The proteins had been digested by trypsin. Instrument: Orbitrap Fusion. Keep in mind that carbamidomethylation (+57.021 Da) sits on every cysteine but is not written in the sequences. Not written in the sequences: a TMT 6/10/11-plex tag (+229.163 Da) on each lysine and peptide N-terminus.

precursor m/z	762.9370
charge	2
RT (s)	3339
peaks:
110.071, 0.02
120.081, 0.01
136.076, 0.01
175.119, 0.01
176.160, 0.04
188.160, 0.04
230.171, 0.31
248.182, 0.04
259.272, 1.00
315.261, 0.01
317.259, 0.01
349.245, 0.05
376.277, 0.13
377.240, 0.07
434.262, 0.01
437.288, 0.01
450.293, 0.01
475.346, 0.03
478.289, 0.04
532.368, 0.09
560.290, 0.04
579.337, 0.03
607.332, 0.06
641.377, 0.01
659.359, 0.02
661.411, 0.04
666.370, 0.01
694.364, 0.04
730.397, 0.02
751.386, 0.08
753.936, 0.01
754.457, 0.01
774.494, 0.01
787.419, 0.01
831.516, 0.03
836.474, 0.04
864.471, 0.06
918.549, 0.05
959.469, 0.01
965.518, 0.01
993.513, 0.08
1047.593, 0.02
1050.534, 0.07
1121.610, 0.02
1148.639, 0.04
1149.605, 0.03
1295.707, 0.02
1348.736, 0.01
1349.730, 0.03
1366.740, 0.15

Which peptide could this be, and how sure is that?
FTESGLEGVK (0.99)

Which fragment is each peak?
230.171 (intact tag); 376.277 (y1); 532.368 (y3); 751.386 (b5); 993.513 (b7); 377.240 (b1); 1050.534 (b8); 607.332 (b3); 864.471 (b6); 918.549 (y7); 349.245 (a1); 661.411 (y4); 694.364 (b4); 836.474 (a6); 478.289 (b2); 1148.639 (y9); 1149.605 (b9); 831.516 (y6); 475.346 (y2); 579.337 (a3); 1121.610 (a9); 1047.593 (y8); 965.518 (a7); 774.494 (y5); 450.293 (a2); 753.936 (p-H2O 2+); 666.370 (a4); 120.081 (immonium F)

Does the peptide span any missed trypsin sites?
There are none.

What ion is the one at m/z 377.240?
m/z 377.240 is b1: the first residue (F), charge 1+.

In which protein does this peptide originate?
Uncharacterized protein YlbA (ylbA, O34743), residues 4 to 13.